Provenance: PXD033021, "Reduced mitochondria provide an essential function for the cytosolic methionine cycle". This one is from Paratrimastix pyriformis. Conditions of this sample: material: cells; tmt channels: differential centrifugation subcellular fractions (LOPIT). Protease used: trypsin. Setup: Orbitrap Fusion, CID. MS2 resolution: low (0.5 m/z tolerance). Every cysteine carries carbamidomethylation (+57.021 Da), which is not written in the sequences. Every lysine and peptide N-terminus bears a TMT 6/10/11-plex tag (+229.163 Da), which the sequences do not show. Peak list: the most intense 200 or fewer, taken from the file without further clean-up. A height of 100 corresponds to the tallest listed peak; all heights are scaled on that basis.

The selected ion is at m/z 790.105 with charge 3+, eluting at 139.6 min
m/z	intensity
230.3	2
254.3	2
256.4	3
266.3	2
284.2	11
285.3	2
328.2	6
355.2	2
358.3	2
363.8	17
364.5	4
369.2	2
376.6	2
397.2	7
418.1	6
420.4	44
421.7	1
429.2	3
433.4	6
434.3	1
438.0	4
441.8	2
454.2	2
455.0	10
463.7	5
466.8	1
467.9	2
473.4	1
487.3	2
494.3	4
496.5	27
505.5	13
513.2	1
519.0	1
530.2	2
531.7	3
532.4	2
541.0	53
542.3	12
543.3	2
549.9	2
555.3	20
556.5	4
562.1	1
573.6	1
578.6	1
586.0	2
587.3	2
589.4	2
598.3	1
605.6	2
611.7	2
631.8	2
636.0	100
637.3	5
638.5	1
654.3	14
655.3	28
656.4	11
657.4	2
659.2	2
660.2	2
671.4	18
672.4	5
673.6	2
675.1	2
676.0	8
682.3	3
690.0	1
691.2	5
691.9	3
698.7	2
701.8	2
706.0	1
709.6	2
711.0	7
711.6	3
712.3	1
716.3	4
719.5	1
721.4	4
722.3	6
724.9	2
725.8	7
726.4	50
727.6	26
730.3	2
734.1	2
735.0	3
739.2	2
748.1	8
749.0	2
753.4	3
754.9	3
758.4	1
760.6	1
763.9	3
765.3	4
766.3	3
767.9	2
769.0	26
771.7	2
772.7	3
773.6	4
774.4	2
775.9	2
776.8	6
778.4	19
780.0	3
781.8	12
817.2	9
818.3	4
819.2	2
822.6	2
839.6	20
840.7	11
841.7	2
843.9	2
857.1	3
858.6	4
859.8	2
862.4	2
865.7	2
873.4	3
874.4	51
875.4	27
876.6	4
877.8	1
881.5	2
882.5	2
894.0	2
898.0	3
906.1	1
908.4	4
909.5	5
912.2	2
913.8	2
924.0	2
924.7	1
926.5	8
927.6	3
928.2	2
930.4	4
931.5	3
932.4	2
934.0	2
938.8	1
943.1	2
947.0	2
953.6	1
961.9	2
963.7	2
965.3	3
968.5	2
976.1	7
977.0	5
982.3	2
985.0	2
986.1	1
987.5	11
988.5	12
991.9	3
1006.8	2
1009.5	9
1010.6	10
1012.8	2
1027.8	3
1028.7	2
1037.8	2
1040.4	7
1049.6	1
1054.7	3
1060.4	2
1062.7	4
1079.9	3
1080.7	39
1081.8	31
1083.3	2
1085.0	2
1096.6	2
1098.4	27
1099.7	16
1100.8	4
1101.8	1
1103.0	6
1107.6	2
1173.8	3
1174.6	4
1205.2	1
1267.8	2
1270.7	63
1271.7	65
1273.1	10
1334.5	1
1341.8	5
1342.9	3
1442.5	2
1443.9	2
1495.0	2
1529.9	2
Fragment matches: 363.8 -> b5^2+, 418.1 -> y3, 420.4 -> b6^2+, 429.2 -> b2, 541.0 -> b9-H2O^2+, 542.3 -> b3, 543.3 -> b3 isotope, 549.9 -> b9^2+, 555.3 -> y4, 556.5 -> y4 isotope, 587.3 -> y9^2+, 636.0 -> y10^2+, 654.3 -> y5, 655.3 -> b4, 656.4 -> b4 isotope, 671.4 -> y11^2+, 726.4 -> b5, 727.6 -> b5 isotope, 839.6 -> b6, 840.7 -> b6 isotope, 874.4 -> y7, 875.4 -> y7 isotope, 909.5 -> b7-NH3, 926.5 -> b7, 927.6 -> b7 isotope, 976.1 -> b16^2+, 987.5 -> y8, 1010.6 -> b8-NH3, 1270.7 -> y10, 1341.8 -> y11, 1342.9 -> y11 isotope
Top hit: QALLALSTAPWLGYVHQDR
ID confidence: 0.99
Chemical formula: C106[13C]4H171N28[15N]O29
Theoretical neutral mass: 2367.2902 Da
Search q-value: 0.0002
Organism: Paratrimastix pyriformis